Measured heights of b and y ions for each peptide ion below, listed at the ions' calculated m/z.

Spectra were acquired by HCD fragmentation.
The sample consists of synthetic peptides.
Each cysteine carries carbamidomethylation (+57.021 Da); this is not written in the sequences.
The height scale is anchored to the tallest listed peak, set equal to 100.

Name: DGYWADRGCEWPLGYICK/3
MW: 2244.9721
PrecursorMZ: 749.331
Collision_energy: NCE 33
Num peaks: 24
147.113 12 y1
173.056 2 b2
307.143 51 y2
336.119 16 b3
420.228 22 y3
425.728 26 y7(2+)
518.768 3 y8(2+)
522.198 8 b4
583.291 10 y4
640.312 51 y5
698.772 4 b11(2+)
747.299 3 b12(2+)
753.396 25 y6
769.866 6 y12(2+)
827.379 11 y13(2+)
850.449 100 y7
862.898 31 y14(2+)
864.363 4 b7
955.937 38 y15(2+)
1036.528 9 y8
1081.416 4 b9
1165.571 2 y9
1210.458 47 b10
1396.537 13 b11

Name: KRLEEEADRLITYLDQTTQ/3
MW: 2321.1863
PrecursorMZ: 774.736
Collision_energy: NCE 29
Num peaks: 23
147.076 80 y1
248.124 64 y2
285.203 1 b2
349.172 8 y3
477.230 2 y4
527.330 3 b4
564.294 5 b9(2+)
592.257 1 y5
620.836 6 b10(2+)
656.373 3 b5
677.378 27 b11(2+)
727.902 16 b12(2+)
769.396 4 y13(2+)
785.415 2 b6
809.433 38 b13(2+)
865.975 51 b14(2+)
868.405 1 y7
923.489 100 b15(2+)
971.479 7 b8
987.518 56 b16(2+)
1038.042 28 b17(2+)
1088.566 20 b18(2+)
1097.553 1 y18(2+)

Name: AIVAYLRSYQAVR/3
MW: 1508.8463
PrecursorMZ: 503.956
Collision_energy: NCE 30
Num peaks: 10
175.119 3 y1
185.128 13 b2
284.197 3 b3
440.243 1 y7(2+)
496.785 4 y8(2+)
578.317 19 y9(2+)
613.836 49 y10(2+)
663.370 100 y11(2+)
719.912 2 y12(2+)
723.378 2 y6

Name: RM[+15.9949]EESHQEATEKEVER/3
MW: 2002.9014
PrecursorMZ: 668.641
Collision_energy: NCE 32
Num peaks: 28
175.119 36 y1
304.162 8 y2
393.664 32 b6(2+)
403.230 24 y3
445.733 8 y7(2+)
457.693 100 b7(2+)
481.251 20 y8(2+)
522.214 96 b8(2+)
532.273 36 y4
545.772 12 y9(2+)
557.733 52 b9(2+)
562.229 16 b4
608.257 12 b10(2+)
609.802 36 y10(2+)
649.261 28 b5
660.367 48 y5
672.778 12 b11(2+)
678.331 8 y11(2+)
721.847 24 y12(2+)
736.825 8 b12(2+)
786.320 56 b6
789.410 36 y6
850.890 8 y14(2+)
890.458 76 y7
915.402 8 b15(2+)
961.495 80 y8
1090.537 96 y9
1218.596 32 y10

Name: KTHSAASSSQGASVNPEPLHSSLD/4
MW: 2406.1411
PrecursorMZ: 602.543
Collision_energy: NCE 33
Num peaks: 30
134.045 19 y1
184.108 2 b3(2+)
247.129 6 y2
263.143 3 b5(2+)
342.177 4 b7(2+)
367.209 3 b3
384.698 7 y7(2+)
385.693 4 b8(2+)
429.209 11 b9(2+)
454.241 3 b4
493.239 15 b10(2+)
497.746 33 y9(2+)
504.246 10 b16(3+)
521.749 38 b11(2+)
525.278 6 b5
557.268 50 b12(2+)
558.252 28 y5
596.315 11 b6
600.784 50 b13(2+)
650.318 17 b14(2+)
683.347 11 b7
707.339 51 b15(2+)
768.389 100 y7
770.379 9 b8
857.411 8 b9
897.431 5 y8
985.470 5 b10
994.484 28 y9
1108.527 7 y10
1113.528 4 b12